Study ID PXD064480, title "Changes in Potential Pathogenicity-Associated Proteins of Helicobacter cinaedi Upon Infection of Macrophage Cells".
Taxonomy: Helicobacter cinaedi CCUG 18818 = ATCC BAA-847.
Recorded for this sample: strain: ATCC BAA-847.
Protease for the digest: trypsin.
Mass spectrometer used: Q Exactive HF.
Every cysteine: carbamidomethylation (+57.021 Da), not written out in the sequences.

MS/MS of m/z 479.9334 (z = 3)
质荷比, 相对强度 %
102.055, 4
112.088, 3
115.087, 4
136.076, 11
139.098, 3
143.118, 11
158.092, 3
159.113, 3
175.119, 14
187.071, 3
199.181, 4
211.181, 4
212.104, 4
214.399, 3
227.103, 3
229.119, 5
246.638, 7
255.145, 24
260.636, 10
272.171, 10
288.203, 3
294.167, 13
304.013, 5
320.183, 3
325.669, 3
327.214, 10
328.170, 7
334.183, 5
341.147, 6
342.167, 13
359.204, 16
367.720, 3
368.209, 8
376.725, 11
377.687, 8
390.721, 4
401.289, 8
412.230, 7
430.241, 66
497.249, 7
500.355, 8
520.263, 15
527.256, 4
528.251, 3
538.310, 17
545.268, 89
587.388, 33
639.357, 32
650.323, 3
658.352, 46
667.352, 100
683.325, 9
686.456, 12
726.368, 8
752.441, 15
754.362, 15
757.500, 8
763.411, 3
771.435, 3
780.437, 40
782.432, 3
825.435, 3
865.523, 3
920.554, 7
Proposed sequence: GIRPNELLDASPR, probability 99%
Mods: none; Elemental formula: C61H104N20O20; Cleavages seen: 9 of 12; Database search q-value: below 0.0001; Order not fixed by the main ion series: G1-R3, P4-N5
Peak identities:
mz,ion
102.055,imm(E)
112.088,imm(R-NH3)
143.118,a2
158.092,y1-NH3
175.119,y1
187.071,DA internal
212.104,PN internal
229.119,LD internal
255.145,y2-NH3
272.171,y2
325.669,b6-NH3 2+
327.214,b3
334.183,b6 2+
341.147,PNE internal
359.204,y3
390.721,b7 2+
412.230,y4-H2O
430.241,y4
497.249,RPNE internal
527.256,y5-H2O
538.310,b5
545.268,y5
639.357,a6
650.323,b6-NH3
658.352,y6
667.352,b6
752.441,a7
763.411,b7-NH3
771.435,y7
780.437,b7
Probable second peptide in the scan: RHPEYAVSVLLR, charge 3, m/z 480.61; its peaks: y2 288.203, b2 294.167, y3 401.289, y4 500.355, b4 520.263, y5 587.388, b5 683.325, y6 686.456, b6 754.362, y8 920.554